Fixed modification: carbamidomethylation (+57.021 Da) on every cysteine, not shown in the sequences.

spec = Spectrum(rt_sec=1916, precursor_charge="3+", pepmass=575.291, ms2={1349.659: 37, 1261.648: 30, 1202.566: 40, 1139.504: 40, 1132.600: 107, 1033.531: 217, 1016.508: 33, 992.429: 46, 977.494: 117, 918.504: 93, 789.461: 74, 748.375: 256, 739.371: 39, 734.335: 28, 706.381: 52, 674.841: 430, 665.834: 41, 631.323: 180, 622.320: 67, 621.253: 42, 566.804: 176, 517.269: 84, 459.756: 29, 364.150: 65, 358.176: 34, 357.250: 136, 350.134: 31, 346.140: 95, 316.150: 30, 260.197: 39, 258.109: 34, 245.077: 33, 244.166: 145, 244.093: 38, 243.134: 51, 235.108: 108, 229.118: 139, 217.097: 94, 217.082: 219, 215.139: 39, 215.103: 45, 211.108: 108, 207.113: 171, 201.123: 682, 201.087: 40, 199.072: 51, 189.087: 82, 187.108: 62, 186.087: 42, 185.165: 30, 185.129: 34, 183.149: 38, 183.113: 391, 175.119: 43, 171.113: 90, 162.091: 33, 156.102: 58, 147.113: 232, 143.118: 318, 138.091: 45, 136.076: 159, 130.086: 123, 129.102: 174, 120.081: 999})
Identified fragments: y1 +K (147.113), y2 +L (260.197), y3 +P (357.250), y6 +FRE (789.461), y7 +E (918.504), y7(2+) (459.756), y8 +D (1033.531), y8(2+) (517.269), y9 +V (1132.600), y9(2+) (566.804), y10 +Q[+0.9840] (1261.648), y10(2+) (631.323), y11(2+) +S (674.841), y12(2+) +F (748.375), b2 +EV (229.118), y1-H2O (129.102), y1-NH3 (130.086), y8-NH3 (1016.508), y10-H2O(2+) (622.320), y11-H2O(2+) (665.834), y12-H2O(2+) (739.371), b2-H2O (211.108), b3-H2O (358.176), a2 (201.123), internal VD-CO (187.108), internal SQ[+0.9840]-CO (189.087), internal SQ[+0.9840]-H2O (199.072), internal FS-CO (207.113), internal VD (215.103), internal SQ[+0.9840] (217.082), internal FS-H2O (217.097), internal FS (235.108), internal DE (245.077), internal SQ[+0.9840]V (316.150), internal FSQ[+0.9840]-H2O (346.140), internal FSQ[+0.9840] (364.150), immonium F (120.081)
Sequence: EVFSQ[+0.9840]VDEFREPLK [0.99]
Mods: deamidation on Q5
Monoisotopic mass: 1722.8465 Da
Share of listed intensity explained: 73%
Bonds covered: 10 of 13
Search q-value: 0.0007
Protein: Methyl-coenzyme M reductase I subunit beta (mcrB, O27236)
Location: 417-430
Neutral mass: 1722.851 Da

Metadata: Recorded for this sample: organism: SEM1b microbial consortium (Ruminiclostridium thermocellum, Coprothermobacter proteolyticus, Methanothermobacter thermautotrophicus and others); material: cells from culture; medium: spruce cellulose medium; time: 38 h. Enzymatic digestion was performed using trypsin. Acquired on Q Exactive with HCD.